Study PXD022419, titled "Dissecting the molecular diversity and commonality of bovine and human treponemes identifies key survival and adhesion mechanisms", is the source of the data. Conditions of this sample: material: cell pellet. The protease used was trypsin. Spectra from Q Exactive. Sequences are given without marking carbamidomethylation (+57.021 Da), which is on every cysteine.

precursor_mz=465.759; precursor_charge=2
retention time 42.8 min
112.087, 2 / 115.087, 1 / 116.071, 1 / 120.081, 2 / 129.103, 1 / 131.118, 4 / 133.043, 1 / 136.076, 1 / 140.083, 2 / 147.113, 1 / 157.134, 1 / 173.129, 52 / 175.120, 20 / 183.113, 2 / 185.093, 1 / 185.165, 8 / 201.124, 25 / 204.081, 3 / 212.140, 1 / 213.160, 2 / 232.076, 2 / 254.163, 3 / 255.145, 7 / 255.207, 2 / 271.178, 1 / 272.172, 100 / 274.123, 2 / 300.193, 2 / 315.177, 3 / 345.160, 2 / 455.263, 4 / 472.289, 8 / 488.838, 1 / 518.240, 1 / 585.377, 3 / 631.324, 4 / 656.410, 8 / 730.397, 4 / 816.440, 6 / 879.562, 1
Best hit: SLVIMDPR [firm]
Modifications: none | Chemical formula: C40H71N11O12S | Theoretical neutral mass: 929.5004 Da | Share of listed intensity explained: 78% | Backbone bonds with an ion: 5 of 7 | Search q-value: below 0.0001 | From protein: ABC transporter periplasmic binding protein, thiB subfamily (HMPREF9195_01799, A0AA87TEC6) | Precursor neutral mass: 929.503 Da
Peak labels:
112.087 imm R-NH3
173.129 a2
175.120 y1
183.113 b2-H2O
185.165 int LV-CO
201.124 b2
213.160 int LV
254.163 y2-H2O
255.145 y2-NH3
272.172 y2
300.193 b3
518.240 y4
631.324 y5
730.397 y6